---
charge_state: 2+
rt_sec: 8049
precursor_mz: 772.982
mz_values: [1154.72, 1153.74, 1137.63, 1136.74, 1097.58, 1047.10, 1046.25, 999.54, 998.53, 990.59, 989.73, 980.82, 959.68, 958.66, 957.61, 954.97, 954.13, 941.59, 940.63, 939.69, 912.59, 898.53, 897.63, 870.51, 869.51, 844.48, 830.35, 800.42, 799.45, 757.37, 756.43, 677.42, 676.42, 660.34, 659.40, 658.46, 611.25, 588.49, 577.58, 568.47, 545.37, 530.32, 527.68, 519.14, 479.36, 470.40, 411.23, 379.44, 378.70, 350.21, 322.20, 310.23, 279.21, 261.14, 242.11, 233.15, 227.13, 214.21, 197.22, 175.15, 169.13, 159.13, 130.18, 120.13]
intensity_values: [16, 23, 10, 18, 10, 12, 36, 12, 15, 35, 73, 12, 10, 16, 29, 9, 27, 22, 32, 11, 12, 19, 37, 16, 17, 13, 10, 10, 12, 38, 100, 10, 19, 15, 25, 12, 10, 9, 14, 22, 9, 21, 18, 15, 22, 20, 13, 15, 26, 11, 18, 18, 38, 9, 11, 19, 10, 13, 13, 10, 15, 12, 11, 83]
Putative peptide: QLLALHPALPVLFL, high, 98%
Modifications: none
Elemental formula: C77H125N17O16
Monoisotopic mass: 1543.9490 Da
Neutral mass: 1543.949 Da
Order not fixed by the main ion series: Q1-L2, L3-H6, P7-A8, P10-V11, F13-L14
Matched peaks: {"120.13": "immonium F", "214.21": "a(2)", "242.11": "b(2)", "261.14": "y(2)-H2O", "279.21": "y(2)", "588.49": "y(5)", "658.46": "b(6)-H2O", "659.40": "b(6)-NH3", "676.42": "b(6)", "677.42": "b(6) M+1", "756.43": "b(7)-NH3", "757.37": "b(7)-NH3 M+1", "844.48": "b(8)", "869.51": "y(8)", "939.69": "b(9)-H2O", "940.63": "b(9)-NH3", "941.59": "b(9)-NH3 M+1", "957.61": "b(9)", "958.66": "b(9) M+1", "1136.74": "b(11)-NH3", "1137.63": "b(11)-NH3 M+1", "1153.74": "b(11)", "1154.72": "b(11) M+1"}

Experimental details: The sample was digested using trypsin. Spectra were acquired by HCD fragmentation; the instrument was Orbitrap Fusion. MS2 resolution: low (0.5 m/z tolerance).